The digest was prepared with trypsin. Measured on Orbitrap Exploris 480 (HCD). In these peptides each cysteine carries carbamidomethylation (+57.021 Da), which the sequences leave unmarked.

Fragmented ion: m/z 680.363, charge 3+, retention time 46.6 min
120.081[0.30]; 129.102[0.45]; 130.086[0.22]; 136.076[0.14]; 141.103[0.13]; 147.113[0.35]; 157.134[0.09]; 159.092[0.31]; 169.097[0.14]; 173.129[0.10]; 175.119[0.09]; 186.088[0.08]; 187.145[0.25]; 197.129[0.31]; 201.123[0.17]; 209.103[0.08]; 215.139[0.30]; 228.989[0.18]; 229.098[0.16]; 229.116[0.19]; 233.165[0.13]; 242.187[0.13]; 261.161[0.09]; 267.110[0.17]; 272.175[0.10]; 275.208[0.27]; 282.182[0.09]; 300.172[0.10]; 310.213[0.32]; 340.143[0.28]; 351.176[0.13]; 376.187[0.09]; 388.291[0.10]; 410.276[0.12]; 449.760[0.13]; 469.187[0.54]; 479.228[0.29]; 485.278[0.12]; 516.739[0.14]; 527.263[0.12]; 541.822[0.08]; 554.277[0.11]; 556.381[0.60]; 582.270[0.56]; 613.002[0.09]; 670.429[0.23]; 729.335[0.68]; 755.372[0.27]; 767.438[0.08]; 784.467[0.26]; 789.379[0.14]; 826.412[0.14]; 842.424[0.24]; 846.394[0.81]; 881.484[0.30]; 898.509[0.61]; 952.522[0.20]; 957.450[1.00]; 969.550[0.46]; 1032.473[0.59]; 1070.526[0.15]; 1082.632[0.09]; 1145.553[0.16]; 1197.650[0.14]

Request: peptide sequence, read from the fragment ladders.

At charge 3+, a precursor m/z of 680.363 gives a neutral mass of 2038.067 Da.

Start at 19.018 (water plus a proton) and follow the y series from the C-terminus:
y1 147.113: +128.095 = K
y2 275.208: +128.095 = K
y3 388.291: +113.083 = L/I
y5 556.381: +168.090 = perhaps A + P (order unknown)
y6 670.429: +114.048 = N
y7 784.467: +114.038 = N
y8 898.509: +114.042 = N
y9 969.550: +71.041 = A
y10 1082.632: +113.082 = L/I
y11 1197.650: +115.018 = D
Remainder from the last y ion to MH+: 841.42 = a gap, not read here

Here is the b series, read from the N-terminus and starting from a proton (1.007):
b? 340.143: +339.136 = a gap, not read here
b? 469.187: +129.044 = E
b? 582.270: +113.083 = L/I
b? 729.335: +147.065 = F
b? 842.424: +113.089 = L/I
b? 957.450: +115.026 = D
b? 1070.526: +113.076 = L/I

The steps fix (339.136 Da)ELFLDLANNN(168.090 Da)LKK, where a mass stands for residues that they leave open. L is written for L/I.

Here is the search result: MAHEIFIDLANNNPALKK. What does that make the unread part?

339.136 = MAH (calculated 339.137)
168.090 = PA (calculated 168.090)
Its calculated mass is 2038.067 Da, and the precursor gives 2038.067.

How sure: almost certain
Marked peaks: b8+ (957.450) | b6+ (729.335) | y8+ (898.509) | y5+ (556.381) | b5+ (582.270) | b4+ (469.187) | y9+ (969.550) | y1-H2O+ (129.102) | y1+ (147.113) | F immonium (120.081) | y8-NH3+ (881.484) | b8++ (479.228) | b3+ (340.143) | y2+ (275.208) | y7+ (784.467) | b7+ (842.424) | y6+ (670.429) | y1-NH3+ (130.086) | y9-NH3+ (952.522) | ID internal (229.116) | HE internal (267.110) | ID-CO internal (201.123) | b9+ (1070.526) | PA internal (169.097) | y11+ (1197.650) | IF-CO internal (233.165) | LK internal (242.187) | y8++ (449.760) | PA-CO internal (141.103) | y9++ (485.278) | HEIF internal (527.263) | PALK internal (410.276) | a5+ (554.277) | y3+ (388.291) | IF internal (261.161) | y16+++ (613.002) | y10+ (1082.632) | FID internal (376.187) | PAL internal (282.182) | y7-NH3+ (767.438) | y10++ (541.822) | AH internal (209.103) | AN internal (186.088)